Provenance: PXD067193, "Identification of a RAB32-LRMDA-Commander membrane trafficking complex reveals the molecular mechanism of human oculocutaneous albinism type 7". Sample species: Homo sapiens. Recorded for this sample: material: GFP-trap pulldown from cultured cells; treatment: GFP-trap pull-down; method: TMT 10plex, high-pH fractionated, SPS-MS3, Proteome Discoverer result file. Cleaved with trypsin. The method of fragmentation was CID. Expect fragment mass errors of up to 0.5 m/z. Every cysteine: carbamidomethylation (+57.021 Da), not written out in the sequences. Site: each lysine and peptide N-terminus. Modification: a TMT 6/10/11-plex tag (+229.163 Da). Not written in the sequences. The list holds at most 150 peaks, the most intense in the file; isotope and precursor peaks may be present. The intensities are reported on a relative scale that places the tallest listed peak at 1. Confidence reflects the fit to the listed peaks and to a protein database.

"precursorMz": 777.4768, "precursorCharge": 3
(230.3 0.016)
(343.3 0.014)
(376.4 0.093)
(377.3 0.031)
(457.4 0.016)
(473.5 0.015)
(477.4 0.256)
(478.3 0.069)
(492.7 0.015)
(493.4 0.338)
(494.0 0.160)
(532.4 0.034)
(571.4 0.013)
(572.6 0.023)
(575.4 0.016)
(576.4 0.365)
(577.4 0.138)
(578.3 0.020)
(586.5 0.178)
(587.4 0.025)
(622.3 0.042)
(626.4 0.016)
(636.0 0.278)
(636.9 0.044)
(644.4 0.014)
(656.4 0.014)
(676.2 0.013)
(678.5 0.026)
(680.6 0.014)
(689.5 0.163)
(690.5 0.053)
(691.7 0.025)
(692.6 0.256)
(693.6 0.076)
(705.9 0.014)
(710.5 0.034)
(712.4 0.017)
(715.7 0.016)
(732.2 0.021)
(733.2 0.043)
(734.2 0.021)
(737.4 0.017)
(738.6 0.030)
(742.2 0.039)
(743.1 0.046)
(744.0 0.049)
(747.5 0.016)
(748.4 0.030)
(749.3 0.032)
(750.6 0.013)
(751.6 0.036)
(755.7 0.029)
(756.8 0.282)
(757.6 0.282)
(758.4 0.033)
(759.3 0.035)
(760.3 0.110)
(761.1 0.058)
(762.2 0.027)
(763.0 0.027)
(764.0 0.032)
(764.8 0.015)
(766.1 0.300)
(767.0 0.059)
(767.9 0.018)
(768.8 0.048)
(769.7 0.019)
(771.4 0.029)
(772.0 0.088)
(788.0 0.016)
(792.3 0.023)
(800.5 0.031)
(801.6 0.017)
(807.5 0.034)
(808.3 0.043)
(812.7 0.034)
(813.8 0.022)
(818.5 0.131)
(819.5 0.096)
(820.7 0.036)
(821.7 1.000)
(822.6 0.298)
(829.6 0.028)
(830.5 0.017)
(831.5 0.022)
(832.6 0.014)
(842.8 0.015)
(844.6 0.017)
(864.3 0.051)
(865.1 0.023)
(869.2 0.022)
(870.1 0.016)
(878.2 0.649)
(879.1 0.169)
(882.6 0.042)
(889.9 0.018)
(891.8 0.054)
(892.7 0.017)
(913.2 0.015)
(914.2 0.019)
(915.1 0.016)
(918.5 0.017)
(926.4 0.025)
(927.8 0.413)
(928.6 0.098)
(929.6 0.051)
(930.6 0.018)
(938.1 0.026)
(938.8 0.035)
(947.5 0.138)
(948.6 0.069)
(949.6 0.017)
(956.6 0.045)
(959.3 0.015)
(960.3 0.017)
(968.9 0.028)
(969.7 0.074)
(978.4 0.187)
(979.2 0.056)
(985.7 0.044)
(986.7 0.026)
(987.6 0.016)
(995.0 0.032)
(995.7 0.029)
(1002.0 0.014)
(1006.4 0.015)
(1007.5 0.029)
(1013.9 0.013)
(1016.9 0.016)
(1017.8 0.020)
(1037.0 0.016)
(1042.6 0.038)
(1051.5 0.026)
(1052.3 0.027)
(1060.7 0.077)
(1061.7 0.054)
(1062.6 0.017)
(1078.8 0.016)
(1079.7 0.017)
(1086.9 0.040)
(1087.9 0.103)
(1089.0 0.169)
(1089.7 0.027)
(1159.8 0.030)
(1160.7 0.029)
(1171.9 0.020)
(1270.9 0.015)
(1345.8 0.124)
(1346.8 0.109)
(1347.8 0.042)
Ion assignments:
m/z 376.4: y1
m/z 377.3: y1 isotope
m/z 477.4: y2
m/z 478.3: y2 isotope
m/z 493.4: b5^2
m/z 576.4: y3
m/z 577.4: y3 isotope
m/z 586.5: b7^2
m/z 636.0: b8^2 or y9-18^2
m/z 689.5: y4
m/z 690.5: y4 isotope
m/z 692.6: b9^2
m/z 756.8: b10^2
m/z 800.5: y5-18
m/z 801.6: y5-18 isotope
m/z 818.5: y5
m/z 821.7: b11^2
m/z 878.2: b12^2
m/z 927.8: b13^2
m/z 938.1: y13^2
m/z 947.5: y6
m/z 948.6: y6 isotope
m/z 978.4: b14^2
m/z 1060.7: y7
m/z 1061.7: y7 isotope
m/z 1159.8: y8
m/z 1345.8: y10
m/z 1346.8: y10 isotope
Best hit: LIKGDGEVLEEIVTK
Chance of being right: 0.99
Modifications: only the fixed ones
Elemental formula: C97[13C]12H187N20[15N]3O31
Precursor mass error: +0.4 ppm
Intensity explained: 53%
Bond coverage: 10 of 14
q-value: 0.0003
Protein match: ADP-ribosylation factor-like protein 6-interacting protein 4 (ARL6IP4, Q66PJ3)
Location: 197-211
Measured neutral mass: 2329.409 Da